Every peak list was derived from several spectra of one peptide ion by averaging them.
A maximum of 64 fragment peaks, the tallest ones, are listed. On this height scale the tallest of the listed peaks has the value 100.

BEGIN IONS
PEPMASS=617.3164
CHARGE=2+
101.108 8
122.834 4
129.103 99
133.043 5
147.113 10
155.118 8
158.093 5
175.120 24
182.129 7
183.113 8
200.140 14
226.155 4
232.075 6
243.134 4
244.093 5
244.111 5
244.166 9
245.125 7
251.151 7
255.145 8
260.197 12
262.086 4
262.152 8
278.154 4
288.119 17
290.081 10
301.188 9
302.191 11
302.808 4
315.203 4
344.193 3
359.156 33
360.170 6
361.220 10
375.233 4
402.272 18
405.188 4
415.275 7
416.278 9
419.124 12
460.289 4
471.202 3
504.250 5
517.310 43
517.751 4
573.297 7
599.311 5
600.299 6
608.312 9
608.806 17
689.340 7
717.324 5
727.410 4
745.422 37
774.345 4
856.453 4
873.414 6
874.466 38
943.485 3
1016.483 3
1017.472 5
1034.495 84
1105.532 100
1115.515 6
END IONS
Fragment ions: y1 at 175.120, y2 at 262.152, y3 at 361.220, y4 at 460.289, y5 at 517.310, y7 at 745.422, y8 at 874.466, y9 at 1034.495, y9++ at 517.751, y10 at 1105.532, b2 at 200.140, b3 at 360.170, b6 at 717.324, b7 at 774.345, b8 at 873.414, y1-NH3 at 158.093, y2-NH3 at 245.125, y3-NH3 at 344.193, y7-H2O at 727.410, y8-H2O at 856.453, y9-H2O at 1016.483, y9-NH3 at 1017.472, b2-H2O at 182.129, b2-NH3 at 183.113, b4-H2O at 471.202, a1 at 101.108, a6 at 689.340, precursor-H2O++ at 608.312, precursor-NH3++ at 608.806, int AC[+57.0215] at 232.075, int C[+57.0215]E-CO at 262.086, int C[+57.0215]E at 290.081, int C[+57.0215]EE at 419.124, C(cam) immonium at 133.043
Possible sequences: {"KAC[+57.0215]EEVGVVSR": "99%"}
Calculated mass: 1232.6183 Da
Order taken from the database: E5-V6

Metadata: Sample source (organism): Escherichia coli. Dissociation method: HCD.